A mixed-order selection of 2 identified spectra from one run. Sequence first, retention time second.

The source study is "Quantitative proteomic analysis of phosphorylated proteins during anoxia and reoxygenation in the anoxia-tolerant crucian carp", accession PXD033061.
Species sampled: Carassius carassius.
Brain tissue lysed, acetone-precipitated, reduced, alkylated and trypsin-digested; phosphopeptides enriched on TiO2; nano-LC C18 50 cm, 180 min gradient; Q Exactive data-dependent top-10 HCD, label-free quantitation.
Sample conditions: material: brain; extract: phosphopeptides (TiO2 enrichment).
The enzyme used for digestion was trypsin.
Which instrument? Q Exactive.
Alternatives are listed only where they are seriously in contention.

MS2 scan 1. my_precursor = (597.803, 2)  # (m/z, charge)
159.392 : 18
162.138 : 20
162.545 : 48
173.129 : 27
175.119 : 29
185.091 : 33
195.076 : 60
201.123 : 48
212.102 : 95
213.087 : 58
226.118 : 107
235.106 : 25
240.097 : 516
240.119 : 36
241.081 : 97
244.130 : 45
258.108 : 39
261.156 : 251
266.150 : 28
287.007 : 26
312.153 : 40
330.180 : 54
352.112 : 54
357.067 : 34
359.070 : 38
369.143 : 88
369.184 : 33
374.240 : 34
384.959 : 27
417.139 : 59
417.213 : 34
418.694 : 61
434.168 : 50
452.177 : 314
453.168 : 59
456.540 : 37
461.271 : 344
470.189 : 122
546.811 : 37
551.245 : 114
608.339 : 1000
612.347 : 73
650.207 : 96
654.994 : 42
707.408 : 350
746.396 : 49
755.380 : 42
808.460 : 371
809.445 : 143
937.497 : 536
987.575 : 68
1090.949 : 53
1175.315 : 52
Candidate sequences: {"EQETVFSLNK": "99%"}
Fragment ions: 173.129 [int. TV-CO]; 201.123 [int. TV]; 235.106 [int. FS]; 240.097 [b(2)-H2O]; 241.081 [b(2)-NH3]; 244.130 [y(2)-NH3]; 258.108 [b(2)]; 261.156 [y(2)]; 369.143 [b(3)-H2O]; 374.240 [y(3)]; 461.271 [y(4)]; 470.189 [b(4)-H2O]; 608.339 [y(5)]; 707.408 [y(6)]; 808.460 [y(7)]; 937.497 [y(8)]
Eluted at 59.4 min

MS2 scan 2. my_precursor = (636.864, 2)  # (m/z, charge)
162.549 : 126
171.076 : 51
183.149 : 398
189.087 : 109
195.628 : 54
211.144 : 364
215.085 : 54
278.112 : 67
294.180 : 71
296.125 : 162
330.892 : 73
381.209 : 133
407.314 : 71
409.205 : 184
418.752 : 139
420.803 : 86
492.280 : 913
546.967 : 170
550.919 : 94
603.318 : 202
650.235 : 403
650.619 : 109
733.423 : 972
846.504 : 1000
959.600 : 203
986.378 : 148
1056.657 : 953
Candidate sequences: {"ESPLLLQPTFK": "99%"}
Fragment ions: 183.149 [int. PL-CO]; 189.087 [a(2)]; 211.144 [int. PL]; 294.180 [y(2)]; 296.125 [b(3)-H2O]; 409.205 [b(4)-H2O]; 492.280 [y(4)]; 603.318 [y(5)-NH3]; 733.423 [y(6)]; 846.504 [y(7)]
Eluted at 97.6 min